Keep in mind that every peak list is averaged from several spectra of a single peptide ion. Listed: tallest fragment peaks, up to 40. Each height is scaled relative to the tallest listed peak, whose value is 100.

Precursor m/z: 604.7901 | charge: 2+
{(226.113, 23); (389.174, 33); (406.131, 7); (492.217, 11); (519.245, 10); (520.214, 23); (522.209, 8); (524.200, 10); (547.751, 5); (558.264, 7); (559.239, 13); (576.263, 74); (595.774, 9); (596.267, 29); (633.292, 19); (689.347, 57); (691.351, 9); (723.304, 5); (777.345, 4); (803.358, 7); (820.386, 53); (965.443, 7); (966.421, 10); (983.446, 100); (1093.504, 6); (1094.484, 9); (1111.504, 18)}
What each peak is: 519.245 -> y_5 | 576.263 -> y_6 +G | 689.347 -> y_7 +I | 820.386 -> y_8 +M | 983.446 -> y_9 +Y | 1111.504 -> y_10 +Q | 226.113 -> b_2 +PQ | 389.174 -> b_3 +Y | 520.214 -> b_4 +M | 633.292 -> b_5 +I | 777.345 -> b_7 +GS | 559.239 -> y_6-17 | 803.358 -> y_8-17 | 965.443 -> y_9-18 | 966.421 -> y_9-17 | 1093.504 -> y_10-18 | 1094.484 -> y_10-17 | 492.217 -> a_4 | 595.774 -> precursor-18^2 | 596.267 -> precursor-17^2
Interpretation: PQYMIGSGNNK [0.99]
Intensity explained: 91%; Stretches of unproven order: G8-K11

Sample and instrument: The sample was taken from Zea mays. Fragmented using CID.